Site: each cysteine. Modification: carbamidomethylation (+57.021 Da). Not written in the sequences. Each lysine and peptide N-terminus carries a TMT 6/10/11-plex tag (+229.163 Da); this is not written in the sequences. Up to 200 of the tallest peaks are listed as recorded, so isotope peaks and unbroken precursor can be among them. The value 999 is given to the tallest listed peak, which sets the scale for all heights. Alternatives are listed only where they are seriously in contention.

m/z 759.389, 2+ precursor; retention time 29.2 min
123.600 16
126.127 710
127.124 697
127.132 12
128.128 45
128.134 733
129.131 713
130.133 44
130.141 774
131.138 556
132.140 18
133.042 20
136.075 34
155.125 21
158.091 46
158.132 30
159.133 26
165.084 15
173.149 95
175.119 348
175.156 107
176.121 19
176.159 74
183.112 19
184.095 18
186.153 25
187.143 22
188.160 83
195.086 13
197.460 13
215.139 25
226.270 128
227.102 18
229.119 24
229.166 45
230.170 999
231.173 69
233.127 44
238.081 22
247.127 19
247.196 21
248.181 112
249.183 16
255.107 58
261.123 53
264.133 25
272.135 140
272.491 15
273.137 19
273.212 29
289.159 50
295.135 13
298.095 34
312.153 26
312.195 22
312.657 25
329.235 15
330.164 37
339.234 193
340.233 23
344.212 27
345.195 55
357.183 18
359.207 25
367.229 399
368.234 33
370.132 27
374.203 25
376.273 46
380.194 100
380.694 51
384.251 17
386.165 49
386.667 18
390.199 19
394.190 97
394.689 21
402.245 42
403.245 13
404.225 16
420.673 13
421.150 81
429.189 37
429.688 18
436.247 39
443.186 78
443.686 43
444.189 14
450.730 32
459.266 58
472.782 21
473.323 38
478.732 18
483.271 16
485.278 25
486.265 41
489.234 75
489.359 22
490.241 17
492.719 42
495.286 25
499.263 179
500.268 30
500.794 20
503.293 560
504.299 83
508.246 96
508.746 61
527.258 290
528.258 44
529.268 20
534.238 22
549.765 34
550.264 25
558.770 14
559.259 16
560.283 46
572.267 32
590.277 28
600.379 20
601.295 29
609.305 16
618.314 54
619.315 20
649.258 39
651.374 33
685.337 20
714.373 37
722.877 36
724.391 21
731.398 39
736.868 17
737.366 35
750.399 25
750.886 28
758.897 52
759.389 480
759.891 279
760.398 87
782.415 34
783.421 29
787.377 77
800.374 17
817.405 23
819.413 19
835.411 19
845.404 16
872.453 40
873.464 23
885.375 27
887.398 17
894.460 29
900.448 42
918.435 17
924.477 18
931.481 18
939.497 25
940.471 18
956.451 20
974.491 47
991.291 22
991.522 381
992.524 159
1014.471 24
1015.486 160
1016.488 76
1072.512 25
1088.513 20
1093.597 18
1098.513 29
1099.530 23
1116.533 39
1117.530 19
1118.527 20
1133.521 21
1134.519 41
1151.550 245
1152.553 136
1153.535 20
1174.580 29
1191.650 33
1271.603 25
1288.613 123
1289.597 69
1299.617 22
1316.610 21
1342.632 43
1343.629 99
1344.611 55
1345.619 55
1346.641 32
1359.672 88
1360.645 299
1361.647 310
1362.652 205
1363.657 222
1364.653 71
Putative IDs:
#1 HCPYLDTINR	0.99
Mods: only the fixed ones | Elemental formula: C63[13C]4H105N18[15N]O19S | Calculated mass: 1516.7659 Da | Cleavages seen: 9 of 9 | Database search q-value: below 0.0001 | Protein: Ubiquitin carboxyl-terminal hydrolase 39 (USP39, Q53GS9) | Position in protein: 104-113 | Species: Homo sapiens | Precursor neutral mass: 1516.763 Da | Residues whose order the peaks leave open: none
Marked peaks:
126.127  reporter ion
127.124  reporter ion
127.132  reporter ion
128.128  reporter ion
128.134  reporter ion
129.131  reporter ion
130.133  reporter ion
130.141  reporter ion
131.138  reporter ion
132.140  reporter ion isotope
133.042  immonium C(cam)
136.075  immonium Y
158.091  y1-NH3
175.119  y1
176.121  y1 isotope
187.143  int(TI-CO)
215.139  int(TI)
229.119  int(LD)
230.170  whole tag
231.173  whole tag isotope
233.127  int(PY-CO)
261.123  int(PY)
272.135  y2-NH3
273.137  y2-NH3 isotope
289.159  y2
312.153  int(LDT-H2O)
330.164  int(LDT)
339.234  a1
367.229  b1
368.234  b1 isotope
402.245  y3
403.245  y3 isotope
450.730  b5^2
485.278  y4-H2O
486.265  y4-NH3
489.234  int(PYLD)
490.241  int(PYLD) isotope
499.263  a2
500.268  a2 isotope
503.293  y4
504.299  y4 isotope
508.246  b6^2
508.746  b6^2 isotope
527.258  b2
528.258  b2 isotope
534.238  int(CPYL)
549.765  b7-H2O^2
550.264  b7-H2O^2 isotope
558.770  b7^2
590.277  int(PYLDT)
601.295  y5-NH3
618.314  y5
619.315  y5 isotope
714.373  y6-NH3
731.398  y6
759.389  precursor^2
759.891  precursor^2 isotope
760.398  precursor^2 2nd isotope
787.377  b4
894.460  y7
974.491  y8-NH3
991.522  y8
992.524  y8 isotope
1015.486  b6
1016.488  b6 isotope
1098.513  b7-H2O
1116.533  b7
1117.530  b7 isotope
1118.527  b7 2nd isotope
1134.519  y9-NH3
1151.550  y9
1152.553  y9 isotope

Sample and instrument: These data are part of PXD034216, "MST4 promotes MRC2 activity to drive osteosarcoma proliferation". Sample organism: Homo sapiens. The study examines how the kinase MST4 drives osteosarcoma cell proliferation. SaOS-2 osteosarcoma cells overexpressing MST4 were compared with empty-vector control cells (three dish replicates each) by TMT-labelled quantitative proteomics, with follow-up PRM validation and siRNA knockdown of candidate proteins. Conditions of this sample: strain: SaOS-2; material: osteosarcoma cells; tmt mix: MST4 overexpression and empty vector control, three replicates each. Proteins were proteolysed with trypsin. The instrument in this experiment was Orbitrap Fusion; ions were fragmented by HCD.